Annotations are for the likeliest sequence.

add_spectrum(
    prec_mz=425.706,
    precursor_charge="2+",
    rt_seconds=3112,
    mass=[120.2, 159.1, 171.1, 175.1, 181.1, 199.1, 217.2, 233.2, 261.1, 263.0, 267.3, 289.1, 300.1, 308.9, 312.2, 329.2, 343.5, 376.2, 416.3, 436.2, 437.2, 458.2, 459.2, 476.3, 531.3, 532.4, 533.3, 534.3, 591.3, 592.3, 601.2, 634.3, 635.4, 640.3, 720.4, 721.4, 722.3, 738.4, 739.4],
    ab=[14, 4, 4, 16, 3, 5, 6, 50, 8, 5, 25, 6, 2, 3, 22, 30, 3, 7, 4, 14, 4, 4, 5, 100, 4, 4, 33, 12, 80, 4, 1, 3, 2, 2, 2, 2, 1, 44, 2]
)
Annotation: 175.1 = y1, 289.1 = y2, 436.2 = y3, 533.3 = y4, 267.3 = y4(2+), 634.3 = y5, 721.4 = y6, 217.2 = b2, 199.1 = b2-18, 300.1 = b3-18, 120.2 = Imm-F, 437.2 = y3 M+1, 534.3 = y4 M+1, 722.3 = y6 M+1
ID: ESTPFNR
Confidence in the match: 99%
Modified residues: none; Theoretical neutral mass: 849.3981 Da; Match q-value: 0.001; Source protein: LIM domain and actin-binding protein 1 (Lima1, Q9ERG0); Location: 2-8; Precursor neutral mass: 849.397 Da; Order not shown by the fragments: none

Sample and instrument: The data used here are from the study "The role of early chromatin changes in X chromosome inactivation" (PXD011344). In terms of species, the sample is from Mus musculus. Sample details: strain: TX1072 female embryonic stem cell line or derived clone; material: embryonic stem cell nuclear extract; extract: anti-FLAG immunoprecipitation, on-bead digest. Proteins were cut into peptides with trypsin. Fragmentation: HCD; instrument: Orbitrap Fusion. Fragment masses are of low resolution, good to about 0.5 m/z.